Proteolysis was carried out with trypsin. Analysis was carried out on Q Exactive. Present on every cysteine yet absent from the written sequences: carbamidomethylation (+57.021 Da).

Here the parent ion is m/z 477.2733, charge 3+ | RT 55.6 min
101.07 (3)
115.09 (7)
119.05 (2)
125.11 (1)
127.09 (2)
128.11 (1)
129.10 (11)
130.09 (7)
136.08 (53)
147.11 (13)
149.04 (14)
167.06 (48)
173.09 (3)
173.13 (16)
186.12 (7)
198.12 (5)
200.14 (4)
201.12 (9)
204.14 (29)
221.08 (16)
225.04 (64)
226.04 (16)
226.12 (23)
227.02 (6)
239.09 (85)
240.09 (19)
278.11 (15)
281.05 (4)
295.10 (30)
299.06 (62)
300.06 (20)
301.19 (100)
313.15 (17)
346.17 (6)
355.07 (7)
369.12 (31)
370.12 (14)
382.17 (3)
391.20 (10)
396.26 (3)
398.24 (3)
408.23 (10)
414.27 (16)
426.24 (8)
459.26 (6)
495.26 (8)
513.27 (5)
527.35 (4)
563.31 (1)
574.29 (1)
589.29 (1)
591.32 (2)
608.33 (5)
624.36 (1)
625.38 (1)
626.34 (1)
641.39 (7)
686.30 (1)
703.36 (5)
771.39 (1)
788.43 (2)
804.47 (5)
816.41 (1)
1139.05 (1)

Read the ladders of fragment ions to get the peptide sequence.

Precursor at m/z 477.2733 and 3+, hence neutral mass 1428.798 Da.

y series | from C-terminus | start H2O + H+ (19.018):
y1 147.11: +128.09 = K
y2 204.14: +57.03 = G
y3 301.19: +97.05 = P
y4 414.27: +113.08 = L/I
y5 527.35: +113.08 = L/I
y6 641.39: +114.04 = N
y7 804.47: +163.08 = Y
Whole peptide (MH+) minus the last y ion: 625.34 = a gap that this step does not resolve

b fragments, read from the N-terminus, starting with one proton (1.007):
b2 201.12: +200.11 = a gap consistent with L/I + S, or T + V
b4 426.24: +225.12 = a gap consistent with P + Q
b5 513.27: +87.03 = S
b6 626.34: +113.07 = L/I

The steps fix <gap 200.11><gap 225.12>SLYNLLPGK, where a mass stands for residues that they leave open. L is written for L/I.

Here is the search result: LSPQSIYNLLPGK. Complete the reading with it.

200.11 = LS (calculated 200.116)
225.12 = PQ (calculated 225.111)
Whole peptide: calculated 1428.798 Da, measured 1428.798.

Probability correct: 99%
Fragment annotation: {"immonium Q": 101.07, "y1-18": 129.10, "y1-17": 130.09, "immonium Y": 136.08, "y1": 147.11, "a2": 173.13, "y2-18": 186.12, "b2": 201.12, "y2": 204.14, "y3": 301.19, "int. SPQ": 313.15, "int. IYN": 391.20, "y4-18": 396.26, "a4": 398.24, "b4-18": 408.23, "y4": 414.27, "b4": 426.24, "b5-18": 495.26, "b5": 513.27, "y5": 527.35, "b6-18": 608.33, "b6": 626.34, "y6": 641.39, "y7": 804.47}